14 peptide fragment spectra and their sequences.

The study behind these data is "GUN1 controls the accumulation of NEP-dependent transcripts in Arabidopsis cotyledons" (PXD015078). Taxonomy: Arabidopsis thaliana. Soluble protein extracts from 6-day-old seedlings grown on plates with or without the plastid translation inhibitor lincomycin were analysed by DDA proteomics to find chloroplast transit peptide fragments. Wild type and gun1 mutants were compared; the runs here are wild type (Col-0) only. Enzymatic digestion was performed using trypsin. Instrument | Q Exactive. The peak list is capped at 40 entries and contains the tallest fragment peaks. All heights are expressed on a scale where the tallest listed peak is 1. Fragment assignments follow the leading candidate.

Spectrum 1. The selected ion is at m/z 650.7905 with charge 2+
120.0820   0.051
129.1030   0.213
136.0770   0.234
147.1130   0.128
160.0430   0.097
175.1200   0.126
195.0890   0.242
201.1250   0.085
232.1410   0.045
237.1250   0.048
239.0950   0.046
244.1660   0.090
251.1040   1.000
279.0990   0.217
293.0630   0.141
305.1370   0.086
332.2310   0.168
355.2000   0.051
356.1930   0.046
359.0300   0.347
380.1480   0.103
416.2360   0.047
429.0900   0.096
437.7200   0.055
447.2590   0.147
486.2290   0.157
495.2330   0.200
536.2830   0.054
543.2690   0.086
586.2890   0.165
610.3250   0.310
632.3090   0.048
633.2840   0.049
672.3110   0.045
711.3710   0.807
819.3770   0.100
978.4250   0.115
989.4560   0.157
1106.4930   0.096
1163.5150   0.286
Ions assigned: 175.1200 [y1] | 232.1410 [y2] | 978.4250 [y8] | 1106.4930 [y9] | 1163.5150 [y10] | 195.0890 [b2] | 305.1370 [b3-H2O]
Best match: HGQSTWNEEGR
Reliability: 99%
Error: +5.5 ppm

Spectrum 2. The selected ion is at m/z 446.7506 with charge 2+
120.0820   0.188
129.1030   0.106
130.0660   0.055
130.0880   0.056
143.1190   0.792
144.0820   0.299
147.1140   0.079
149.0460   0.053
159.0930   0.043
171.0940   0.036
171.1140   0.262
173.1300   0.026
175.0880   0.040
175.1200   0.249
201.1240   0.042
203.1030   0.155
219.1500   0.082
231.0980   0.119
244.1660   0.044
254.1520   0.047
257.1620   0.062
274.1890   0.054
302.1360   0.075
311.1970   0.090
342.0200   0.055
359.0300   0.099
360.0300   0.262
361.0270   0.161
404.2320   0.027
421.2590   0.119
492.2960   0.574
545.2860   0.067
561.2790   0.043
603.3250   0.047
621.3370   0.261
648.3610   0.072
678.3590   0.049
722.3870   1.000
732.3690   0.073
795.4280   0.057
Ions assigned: 175.1200 [y1] | 274.1890 [y2] | 421.2590 [y3] | 492.2960 [y4] | 621.3370 [y5] | 722.3870 [y6] | 171.1140 [b2] | 257.1620 [y2-NH3] | 404.2320 [y3-NH3] | 603.3250 [y5-H2O] | 254.1520 [b3-H2O] | 143.1190 [a2] | 244.1660 [a3] | 173.1300 [int(VT-CO)] | 201.1240 [int(VT)] | 203.1030 [int(TE-CO)] | 231.0980 [int(TE)] | 302.1360 [int(TEA)] | 120.0820 [imm(F)]
Best match: AVTEAFVR
Reliability: 99%
Error: +5.9 ppm

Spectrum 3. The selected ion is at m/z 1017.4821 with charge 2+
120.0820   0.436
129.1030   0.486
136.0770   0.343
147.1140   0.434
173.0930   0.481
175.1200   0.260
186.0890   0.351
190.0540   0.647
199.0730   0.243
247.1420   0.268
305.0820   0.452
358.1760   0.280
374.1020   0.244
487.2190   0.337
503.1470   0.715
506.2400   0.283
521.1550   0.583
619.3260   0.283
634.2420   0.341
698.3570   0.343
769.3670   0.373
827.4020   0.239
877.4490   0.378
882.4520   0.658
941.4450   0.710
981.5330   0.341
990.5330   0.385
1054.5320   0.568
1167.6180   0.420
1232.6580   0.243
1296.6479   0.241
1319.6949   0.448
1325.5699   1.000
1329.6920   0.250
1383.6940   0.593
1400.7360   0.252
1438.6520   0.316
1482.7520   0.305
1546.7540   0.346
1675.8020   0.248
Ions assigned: 147.1140 [y1] | 1329.6920 [y11] | 1400.7360 [y12] | 190.0540 [b1] | 305.0820 [b2] | 521.1550 [b4] | 634.2420 [b5] | 129.1030 [y1-H2O] | 1383.6940 [y12-NH3] | 374.1020 [b3-H2O] | 503.1470 [b4-H2O] | 136.0770 [imm(Y)]
Best match: (ac)-M(ox)DSEIAADYSPM(ox)LIIYK
Reliability: 90%
Error: +6.1 ppm
Further peaks fit a co-eluting peptide: ATGQEYSELLNEFM(ox)SAVK (2+, m/z 1016.98): 173.0930 [b2] | 358.1760 [b4] | 487.2190 [b5] | 698.3570 [y6] | 827.4020 [y7] | 941.4450 [y8] | 1054.5320 [y9] | 1167.6180 [y10] | 1546.7540 [y13] | 1675.8020 [y14]

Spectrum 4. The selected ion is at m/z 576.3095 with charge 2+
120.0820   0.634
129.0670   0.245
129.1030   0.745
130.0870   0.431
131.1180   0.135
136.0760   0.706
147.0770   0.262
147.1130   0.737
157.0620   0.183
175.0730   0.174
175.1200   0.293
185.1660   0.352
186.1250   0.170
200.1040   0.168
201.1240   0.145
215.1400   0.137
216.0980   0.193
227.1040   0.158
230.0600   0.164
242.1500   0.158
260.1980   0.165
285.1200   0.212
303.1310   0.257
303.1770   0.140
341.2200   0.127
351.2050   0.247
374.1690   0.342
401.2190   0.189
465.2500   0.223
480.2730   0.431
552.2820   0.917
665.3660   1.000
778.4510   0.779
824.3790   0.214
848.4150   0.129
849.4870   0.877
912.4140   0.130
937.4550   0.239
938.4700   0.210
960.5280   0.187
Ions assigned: 147.1130 [y1] | 351.2050 [y3] | 465.2500 [y4] | 552.2820 [y5] | 665.3660 [y6] | 778.4510 [y7] | 849.4870 [y8] | 175.0730 [b2] | 303.1310 [b3] | 374.1690 [b4] | 129.1030 [y1-H2O] | 130.0870 [y1-NH3] | 960.5280 [y9-NH3] | 480.2730 [y9-H2O^2] | 157.0620 [b2-H2O] | 285.1200 [b3-H2O] | 147.0770 [a2] | 200.1040 [int(QA)] | 201.1240 [int(LS)] | 216.0980 [int(SQ)] | 120.0820 [imm(F)]
Best match: SSQALLSNGFK
Reliability: 99%
Error: +5.4 ppm

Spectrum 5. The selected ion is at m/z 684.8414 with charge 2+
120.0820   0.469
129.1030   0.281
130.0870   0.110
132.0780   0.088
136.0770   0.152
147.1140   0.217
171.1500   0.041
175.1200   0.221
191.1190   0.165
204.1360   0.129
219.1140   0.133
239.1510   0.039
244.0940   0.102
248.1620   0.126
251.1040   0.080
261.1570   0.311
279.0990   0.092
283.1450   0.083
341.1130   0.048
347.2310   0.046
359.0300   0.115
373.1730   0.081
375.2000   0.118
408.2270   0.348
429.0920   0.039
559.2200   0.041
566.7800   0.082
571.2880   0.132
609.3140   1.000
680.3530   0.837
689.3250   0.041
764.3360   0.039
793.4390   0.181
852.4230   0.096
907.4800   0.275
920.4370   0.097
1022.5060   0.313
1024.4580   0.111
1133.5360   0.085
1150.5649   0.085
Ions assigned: 175.1200 [y1] | 375.2000 [y3] | 609.3140 [y5] | 680.3530 [y6] | 793.4390 [y7] | 907.4800 [y8] | 1022.5060 [y9] | 1150.5649 [y10] | 219.1140 [b2] | 689.3250 [b6] | 1133.5360 [y10-NH3] | 566.7800 [y10-H2O^2] | 559.2200 [b5-NH3] | 191.1190 [a2] | 244.0940 [int(QD)] | 120.0820 [imm(F)]
Best match: FAQDNIAPHAER
Reliability: 99%
Error: +7.3 ppm | Protein: Isovaleryl-CoA dehydrogenase, mitochondrial (IVD, Q9SWG0)

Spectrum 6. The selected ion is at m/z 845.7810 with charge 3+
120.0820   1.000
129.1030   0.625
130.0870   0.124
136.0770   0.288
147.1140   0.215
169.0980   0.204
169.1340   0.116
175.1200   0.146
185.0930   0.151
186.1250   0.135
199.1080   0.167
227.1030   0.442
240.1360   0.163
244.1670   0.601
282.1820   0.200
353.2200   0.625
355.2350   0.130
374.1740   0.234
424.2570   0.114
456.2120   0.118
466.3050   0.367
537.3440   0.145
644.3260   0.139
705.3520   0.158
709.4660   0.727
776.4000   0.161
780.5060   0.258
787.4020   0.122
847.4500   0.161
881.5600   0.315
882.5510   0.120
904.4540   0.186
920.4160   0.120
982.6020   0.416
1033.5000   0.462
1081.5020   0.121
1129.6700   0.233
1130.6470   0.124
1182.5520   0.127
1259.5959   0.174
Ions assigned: 147.1140 [y1] | 244.1670 [y2] | 709.4660 [y7] | 355.2350 [y7^2] | 780.5060 [y8] | 881.5600 [y9] | 982.6020 [y10] | 1129.6700 [y11] | 705.3520 [b7] | 776.4000 [b8] | 904.4540 [b9] | 1033.5000 [b10] | 1259.5959 [b12] | 129.1030 [y1-H2O] | 130.0870 [y1-NH3] | 282.1820 [b3-NH3] | 169.0980 [int(AP)] | 186.1250 [int(KG)] | 199.1080 [int(EP-CO)] | 227.1030 [int(EP)] | 240.1360 [int(APA)] | 353.2200 [int(APAL)] | 374.1740 [int(PEF)] | 466.3050 [int(PALAI)] | 120.0820 [imm(F)] | 136.0770 [imm(Y)]
Best match: IKGYGDAAQEPEFFTTAPALAIPK
Reliability: 99%
Error: +6.1 ppm

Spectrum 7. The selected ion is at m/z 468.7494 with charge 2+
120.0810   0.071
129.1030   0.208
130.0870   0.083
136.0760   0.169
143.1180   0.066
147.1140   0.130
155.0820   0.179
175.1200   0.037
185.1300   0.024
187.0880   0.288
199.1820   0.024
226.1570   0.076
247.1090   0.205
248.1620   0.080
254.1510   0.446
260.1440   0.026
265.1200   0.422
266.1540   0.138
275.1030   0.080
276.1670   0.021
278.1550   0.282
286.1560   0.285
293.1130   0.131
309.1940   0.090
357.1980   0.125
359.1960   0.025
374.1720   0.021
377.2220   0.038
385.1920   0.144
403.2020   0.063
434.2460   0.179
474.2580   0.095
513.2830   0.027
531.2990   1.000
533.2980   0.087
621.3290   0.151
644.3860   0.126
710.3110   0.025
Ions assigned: 147.1140 [y1] | 278.1550 [y2] | 377.2220 [y3] | 434.2460 [y4] | 531.2990 [y5] | 266.1540 [y5^2] | 644.3860 [y6] | 293.1130 [b2] | 129.1030 [y1-H2O] | 130.0870 [y1-NH3] | 260.1440 [y2-H2O] | 275.1030 [b2-H2O] | 265.1200 [a2] | 155.0820 [int(PG)] | 254.1510 [int(PGV)] | 385.1920 [int(PGVM)] | 136.0760 [imm(Y)]
Best match: EYIPGVMK
Reliability: 99%
Error: +6.0 ppm

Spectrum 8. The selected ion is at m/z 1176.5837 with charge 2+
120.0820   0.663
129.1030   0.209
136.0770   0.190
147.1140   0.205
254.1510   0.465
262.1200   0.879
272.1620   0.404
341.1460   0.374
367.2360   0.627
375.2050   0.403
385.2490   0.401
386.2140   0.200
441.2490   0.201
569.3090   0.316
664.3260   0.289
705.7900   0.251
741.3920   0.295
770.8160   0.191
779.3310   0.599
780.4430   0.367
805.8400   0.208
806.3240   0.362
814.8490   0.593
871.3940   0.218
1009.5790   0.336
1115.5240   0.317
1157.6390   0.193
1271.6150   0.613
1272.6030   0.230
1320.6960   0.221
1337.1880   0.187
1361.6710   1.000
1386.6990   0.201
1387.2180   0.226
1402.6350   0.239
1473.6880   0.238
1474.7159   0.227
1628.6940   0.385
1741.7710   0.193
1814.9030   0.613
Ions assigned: 386.2140 [y3] | 664.3260 [y5] | 1814.9030 [y15] | 262.1200 [b2] | 375.2050 [b3] | 1361.6710 [b11] | 341.1460 [int(PDQ)] | 120.0820 [imm(F)] | 136.0770 [imm(Y)]
Best match: FNIYPDQIPSWLVDFMPNR
Reliability: 90%
Error: +5.1 ppm

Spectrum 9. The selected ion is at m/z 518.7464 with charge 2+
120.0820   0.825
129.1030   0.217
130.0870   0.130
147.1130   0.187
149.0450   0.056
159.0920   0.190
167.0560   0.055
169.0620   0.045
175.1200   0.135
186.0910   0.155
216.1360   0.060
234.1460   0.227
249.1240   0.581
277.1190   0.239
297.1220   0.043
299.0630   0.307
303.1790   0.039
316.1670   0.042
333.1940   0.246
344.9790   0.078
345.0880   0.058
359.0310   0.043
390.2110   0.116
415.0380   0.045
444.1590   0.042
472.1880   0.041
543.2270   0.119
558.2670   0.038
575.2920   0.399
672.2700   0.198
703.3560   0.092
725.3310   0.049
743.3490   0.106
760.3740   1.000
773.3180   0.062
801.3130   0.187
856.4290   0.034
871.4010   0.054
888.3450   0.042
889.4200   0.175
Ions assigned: 175.1200 [y1] | 303.1790 [y2] | 390.2110 [y3] | 575.2920 [y5] | 703.3560 [y6] | 760.3740 [y7] | 889.4200 [y8] | 277.1190 [b2] | 558.2670 [y5-NH3] | 743.3490 [y7-NH3] | 871.4010 [y8-H2O] | 249.1240 [a2] | 120.0820 [imm(F)]
Best match: FEGQGQSQR
Reliability: 99%
Error: +4.7 ppm

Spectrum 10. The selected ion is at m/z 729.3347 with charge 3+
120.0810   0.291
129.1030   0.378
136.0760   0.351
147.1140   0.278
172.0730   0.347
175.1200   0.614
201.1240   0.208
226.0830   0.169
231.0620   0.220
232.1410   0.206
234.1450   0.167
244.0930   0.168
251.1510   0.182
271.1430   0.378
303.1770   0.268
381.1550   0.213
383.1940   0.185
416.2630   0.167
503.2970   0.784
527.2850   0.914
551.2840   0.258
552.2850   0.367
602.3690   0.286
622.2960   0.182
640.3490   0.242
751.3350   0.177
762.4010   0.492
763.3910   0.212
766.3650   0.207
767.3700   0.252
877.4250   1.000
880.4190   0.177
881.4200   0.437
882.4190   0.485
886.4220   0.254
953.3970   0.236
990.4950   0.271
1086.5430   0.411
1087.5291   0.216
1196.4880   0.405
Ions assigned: 175.1200 [y1] | 232.1410 [y2] | 303.1770 [y3] | 416.2630 [y4] | 503.2970 [y5] | 602.3690 [y6] | 762.4010 [y7] | 877.4250 [y8] | 990.4950 [y9] | 251.1510 [b2] | 622.2960 [b6] | 751.3350 [b7] | 953.3970 [b9] | 1196.4880 [b11] | 172.0730 [int(NG)] | 201.1240 [int(SI)] | 226.0830 [int(NE-H2O)] | 244.0930 [int(NE)]
Best match: HLANGEESDNEIDC(cam)VSIAGR
Reliability: 99%
Error: +5.3 ppm | Protein: Lysine--tRNA ligase, chloroplastic/mitochondrial (OVA5, Q9LJE2)

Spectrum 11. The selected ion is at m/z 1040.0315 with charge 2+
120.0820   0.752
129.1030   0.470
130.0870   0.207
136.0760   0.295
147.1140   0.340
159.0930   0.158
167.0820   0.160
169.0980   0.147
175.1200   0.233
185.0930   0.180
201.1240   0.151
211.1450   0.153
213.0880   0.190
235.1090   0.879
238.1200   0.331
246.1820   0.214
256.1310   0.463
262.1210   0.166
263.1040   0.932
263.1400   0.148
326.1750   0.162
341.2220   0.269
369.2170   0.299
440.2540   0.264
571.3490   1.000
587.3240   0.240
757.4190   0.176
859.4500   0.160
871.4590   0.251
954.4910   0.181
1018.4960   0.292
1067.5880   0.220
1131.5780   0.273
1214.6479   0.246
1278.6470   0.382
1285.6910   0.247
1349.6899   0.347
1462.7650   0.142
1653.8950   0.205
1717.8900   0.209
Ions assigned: 147.1140 [y1] | 246.1820 [y2] | 571.3490 [y5] | 757.4190 [y7] | 871.4590 [y8] | 1018.4960 [y9] | 1131.5780 [y10] | 1278.6470 [y11] | 1349.6899 [y12] | 1462.7650 [y13] | 1717.8900 [y16] | 859.4500 [y16^2] | 263.1040 [b2] | 129.1030 [y1-H2O] | 130.0870 [y1-NH3] | 954.4910 [y9-CH4SO] | 1214.6479 [y11-CH4SO] | 1285.6910 [y12-CH4SO] | 1653.8950 [y16-CH4SO] | 235.1090 [a2] | 167.0820 [int(PS-H2O)] | 185.0930 [int(PS)] | 213.0880 [int(PD)] | 238.1200 [int(PSA-H2O)] | 256.1310 [int(PSA)] | 326.1750 [int(PDI)] | 369.2170 [int(PSAL)] | 440.2540 [int(PSALA)] | 587.3240 [int(PSALAF)] | 120.0820 [imm(F)]
Best match: DFVPSALAFLM(ox)NGEPDIVK
Reliability: 99%
Error: +4.3 ppm

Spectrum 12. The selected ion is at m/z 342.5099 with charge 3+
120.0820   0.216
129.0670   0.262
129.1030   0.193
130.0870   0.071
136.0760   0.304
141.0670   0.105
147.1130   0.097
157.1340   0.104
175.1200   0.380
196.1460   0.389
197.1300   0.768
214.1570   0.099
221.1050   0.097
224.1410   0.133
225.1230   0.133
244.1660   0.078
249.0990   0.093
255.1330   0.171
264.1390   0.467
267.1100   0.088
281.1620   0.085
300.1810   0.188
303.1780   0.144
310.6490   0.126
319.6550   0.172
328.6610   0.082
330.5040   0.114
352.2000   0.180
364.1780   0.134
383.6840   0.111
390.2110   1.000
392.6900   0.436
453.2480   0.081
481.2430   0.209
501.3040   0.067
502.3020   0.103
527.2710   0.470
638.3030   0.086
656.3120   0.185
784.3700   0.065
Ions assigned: 175.1200 [y1] | 303.1780 [y2] | 390.2110 [y3] | 527.2710 [y4] | 264.1390 [y4^2] | 656.3120 [y5] | 328.6610 [y5^2] | 364.1780 [y6^2] | 784.3700 [y7] | 392.6900 [y7^2] | 255.1330 [y4-H2O^2] | 638.3030 [y5-H2O] | 319.6550 [y5-H2O^2] | 383.6840 [y7-H2O^2] | 224.1410 [b2-H2O] | 225.1230 [b2-NH3] | 281.1620 [b3-H2O] | 352.2000 [b4-H2O] | 481.2430 [b5-H2O] | 214.1570 [a2] | 129.0670 [int(GA)] | 249.0990 [int(EH-H2O)] | 267.1100 [int(EH)]
Best match: QLGAEHSQR
Reliability: 99%
Error: +2.8 ppm

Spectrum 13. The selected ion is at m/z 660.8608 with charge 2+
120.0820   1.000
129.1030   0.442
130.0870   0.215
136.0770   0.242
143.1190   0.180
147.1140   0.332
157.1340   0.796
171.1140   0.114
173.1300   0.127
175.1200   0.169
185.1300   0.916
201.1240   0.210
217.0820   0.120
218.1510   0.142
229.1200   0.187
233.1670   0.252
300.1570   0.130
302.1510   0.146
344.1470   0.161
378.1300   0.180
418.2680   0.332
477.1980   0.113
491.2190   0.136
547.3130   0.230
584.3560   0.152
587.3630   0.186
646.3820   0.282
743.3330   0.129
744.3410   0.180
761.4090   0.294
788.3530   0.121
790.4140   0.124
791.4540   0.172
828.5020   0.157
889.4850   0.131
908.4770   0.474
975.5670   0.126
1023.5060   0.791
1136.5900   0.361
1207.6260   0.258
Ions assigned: 147.1140 [y1] | 218.1510 [y2] | 418.2680 [y4] | 547.3130 [y5] | 646.3820 [y6] | 761.4090 [y7] | 908.4770 [y8] | 1023.5060 [y9] | 1136.5900 [y10] | 1207.6260 [y11] | 185.1300 [b2] | 129.1030 [y1-H2O] | 130.0870 [y1-NH3] | 201.1240 [y2-NH3] | 157.1340 [a2] | 217.0820 [int(ES)] | 229.1200 [int(ID)] | 300.1570 [int(AID)] | 344.1470 [int(DVE)] | 378.1300 [int(DFD)] | 477.1980 [int(DFDV)] | 491.2190 [int(IDFD)] | 120.0820 [imm(F)]
Best match: IAIDFDVESIAK
Reliability: 99%
Error: +7.4 ppm

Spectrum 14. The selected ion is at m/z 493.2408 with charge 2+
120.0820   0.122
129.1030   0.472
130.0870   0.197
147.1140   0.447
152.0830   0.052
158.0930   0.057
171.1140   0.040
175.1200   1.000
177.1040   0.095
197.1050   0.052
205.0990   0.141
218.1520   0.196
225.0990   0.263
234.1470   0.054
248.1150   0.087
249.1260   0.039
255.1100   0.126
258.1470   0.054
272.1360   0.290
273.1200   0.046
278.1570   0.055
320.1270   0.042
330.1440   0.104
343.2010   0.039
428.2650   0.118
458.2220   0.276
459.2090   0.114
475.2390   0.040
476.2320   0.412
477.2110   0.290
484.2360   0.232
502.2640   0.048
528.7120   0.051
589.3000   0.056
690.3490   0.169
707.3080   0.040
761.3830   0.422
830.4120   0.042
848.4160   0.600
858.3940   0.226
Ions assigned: 175.1200 [y1] | 502.2640 [y4] | 589.3000 [y5] | 690.3490 [y6] | 761.3830 [y7] | 848.4160 [y8] | 225.0990 [b2] | 158.0930 [y1-NH3] | 830.4120 [y8-H2O] | 197.1050 [a2] | 484.2360 [precursor-H2O^2]
Best match: HSATSPTER
Reliability: 99%
Error: +4.6 ppm